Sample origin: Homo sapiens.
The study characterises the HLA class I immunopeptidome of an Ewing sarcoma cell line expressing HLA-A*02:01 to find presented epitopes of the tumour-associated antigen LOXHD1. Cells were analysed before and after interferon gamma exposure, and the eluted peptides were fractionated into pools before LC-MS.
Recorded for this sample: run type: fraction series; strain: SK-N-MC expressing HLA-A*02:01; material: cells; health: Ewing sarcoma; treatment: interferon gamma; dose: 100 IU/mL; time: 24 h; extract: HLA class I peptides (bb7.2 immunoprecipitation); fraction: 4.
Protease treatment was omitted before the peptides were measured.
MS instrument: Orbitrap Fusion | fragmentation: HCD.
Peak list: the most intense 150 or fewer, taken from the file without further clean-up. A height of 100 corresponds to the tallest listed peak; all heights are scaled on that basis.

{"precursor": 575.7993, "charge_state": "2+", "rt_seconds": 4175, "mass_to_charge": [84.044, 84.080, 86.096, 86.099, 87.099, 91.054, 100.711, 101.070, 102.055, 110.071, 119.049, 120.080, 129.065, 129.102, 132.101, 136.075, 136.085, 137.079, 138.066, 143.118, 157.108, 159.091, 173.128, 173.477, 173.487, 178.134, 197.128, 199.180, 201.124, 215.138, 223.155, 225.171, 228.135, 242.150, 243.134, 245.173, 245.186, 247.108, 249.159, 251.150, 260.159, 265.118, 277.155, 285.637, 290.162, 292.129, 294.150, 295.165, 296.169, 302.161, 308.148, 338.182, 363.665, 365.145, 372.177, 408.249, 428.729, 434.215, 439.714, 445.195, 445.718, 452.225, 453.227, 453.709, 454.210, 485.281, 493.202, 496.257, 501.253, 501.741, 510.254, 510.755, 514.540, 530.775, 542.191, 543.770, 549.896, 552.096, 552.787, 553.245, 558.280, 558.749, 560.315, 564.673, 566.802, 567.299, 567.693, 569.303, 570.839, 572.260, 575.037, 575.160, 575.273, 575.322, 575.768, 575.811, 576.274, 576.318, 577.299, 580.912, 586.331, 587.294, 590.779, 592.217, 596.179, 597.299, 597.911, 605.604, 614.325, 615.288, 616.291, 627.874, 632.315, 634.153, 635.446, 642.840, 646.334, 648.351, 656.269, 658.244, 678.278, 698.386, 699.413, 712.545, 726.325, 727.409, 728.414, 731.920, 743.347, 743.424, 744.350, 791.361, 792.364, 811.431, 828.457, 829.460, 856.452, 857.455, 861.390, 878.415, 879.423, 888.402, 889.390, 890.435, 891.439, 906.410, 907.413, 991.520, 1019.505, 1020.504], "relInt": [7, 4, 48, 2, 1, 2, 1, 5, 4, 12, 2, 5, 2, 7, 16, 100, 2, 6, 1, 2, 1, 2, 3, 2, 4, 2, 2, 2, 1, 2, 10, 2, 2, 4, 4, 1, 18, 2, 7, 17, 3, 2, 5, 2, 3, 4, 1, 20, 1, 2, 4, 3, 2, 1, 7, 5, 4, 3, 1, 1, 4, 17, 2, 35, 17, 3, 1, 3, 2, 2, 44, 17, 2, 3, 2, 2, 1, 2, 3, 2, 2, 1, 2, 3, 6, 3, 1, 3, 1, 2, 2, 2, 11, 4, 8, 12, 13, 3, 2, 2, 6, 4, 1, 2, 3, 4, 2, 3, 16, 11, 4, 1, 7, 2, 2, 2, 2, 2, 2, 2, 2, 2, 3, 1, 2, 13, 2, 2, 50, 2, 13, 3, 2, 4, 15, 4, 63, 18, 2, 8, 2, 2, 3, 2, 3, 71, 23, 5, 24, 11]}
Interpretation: HLSNYQYLL 0.99
Modifications: none | Elemental formula: C54H79N13O15 | Calculated mass: 1149.5819 Da | Matched intensity: 57% | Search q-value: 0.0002 | From protein: Protein FAN (NSMAF, Q92636) | Residues: 309-317
Ion assignments: 84.044 imm. Q-NH3, 86.096 imm. L/I, 87.099 imm. L/I iso1, 101.070 imm. Q, 110.071 imm. H, 132.101 y1, 136.075 imm. Y, 137.079 imm. Y iso1, 173.128 internal LS-CO, 201.124 internal LS, 223.155 a2, 245.186 y2, 249.159 internal YL-CO, 251.150 b2, 277.155 internal YL, 292.129 internal YQ, 308.148 b5(2+), 338.182 b3, 363.665 b6-NH3(2+), 365.145 internal SNY, 372.177 b6(2+), 408.249 y3, 434.215 b4-H2O, 445.195 b7-NH3(2+), 452.225 b4, 453.227 b4 iso1, 453.709 b7(2+), 454.210 b7(2+) iso1, 493.202 internal SNYQ, 501.741 b8-NH3(2+), 510.254 b8(2+), 510.755 b8(2+) iso1, 587.294 a5, 615.288 b5, 616.291 b5 iso1, 726.325 b6-NH3, 743.347 b6, 744.350 b6 iso1, 878.415 a7, 879.423 a7 iso1, 888.402 b7-H2O, 889.390 b7-NH3, 906.410 b7, 907.413 b7 iso1
Probably co-isolated: RLSQELEYL, charge 2, m/z 575.81; its peaks: 295.165 y2, 485.281 b4, 614.325 b5, 727.409 b6, 856.452 b7